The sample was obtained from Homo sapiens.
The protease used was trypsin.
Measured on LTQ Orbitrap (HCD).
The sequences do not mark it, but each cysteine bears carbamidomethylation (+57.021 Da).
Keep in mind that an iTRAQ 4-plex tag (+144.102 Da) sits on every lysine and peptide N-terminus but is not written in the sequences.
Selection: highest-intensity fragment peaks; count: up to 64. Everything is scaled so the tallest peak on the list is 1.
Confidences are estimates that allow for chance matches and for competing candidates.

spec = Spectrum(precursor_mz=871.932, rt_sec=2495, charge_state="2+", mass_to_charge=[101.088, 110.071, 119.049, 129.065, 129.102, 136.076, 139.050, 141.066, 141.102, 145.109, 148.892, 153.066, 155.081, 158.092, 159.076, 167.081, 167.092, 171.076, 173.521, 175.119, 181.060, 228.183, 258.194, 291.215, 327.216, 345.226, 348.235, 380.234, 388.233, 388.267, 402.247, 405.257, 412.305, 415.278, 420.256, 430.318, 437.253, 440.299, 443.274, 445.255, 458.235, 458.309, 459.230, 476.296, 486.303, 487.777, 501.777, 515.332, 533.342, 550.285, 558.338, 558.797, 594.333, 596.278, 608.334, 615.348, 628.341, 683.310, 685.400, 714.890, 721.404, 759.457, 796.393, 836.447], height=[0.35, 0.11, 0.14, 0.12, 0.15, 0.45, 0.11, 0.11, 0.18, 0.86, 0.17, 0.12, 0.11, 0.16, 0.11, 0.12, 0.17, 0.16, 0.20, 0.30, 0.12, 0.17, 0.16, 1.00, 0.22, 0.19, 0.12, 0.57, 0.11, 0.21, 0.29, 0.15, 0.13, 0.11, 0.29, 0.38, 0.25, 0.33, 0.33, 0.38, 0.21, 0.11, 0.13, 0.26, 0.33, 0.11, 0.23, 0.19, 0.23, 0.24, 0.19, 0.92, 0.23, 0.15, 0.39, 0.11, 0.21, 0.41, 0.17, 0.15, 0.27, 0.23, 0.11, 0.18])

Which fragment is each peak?
175.119 y1 +R
596.278 y6
683.310 y7 +S
796.393 y8 +I
258.194 b1 +I
345.226 b2 +S
458.309 b3 +I
515.332 b4 +G
158.092 y1-NH3
327.216 b2-H2O
440.299 b3-H2O
430.318 a3
136.076 imm. Y
145.109 whole tag

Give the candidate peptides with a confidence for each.
ISIGGGSCAISGGYGSR
Confidence: 0.99
Other candidates: none

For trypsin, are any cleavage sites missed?
No missed cleavages.

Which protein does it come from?
Keratin, type II cytoskeletal 6A (KRT6A, P02538), residues 70 to 86; number of other genes with the same peptide: 2.

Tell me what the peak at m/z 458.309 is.
m/z 458.309 is labelled b3, which refers to the first 3 residues (ISI), charge 1+.

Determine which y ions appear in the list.
y1, y6, y7 and y8.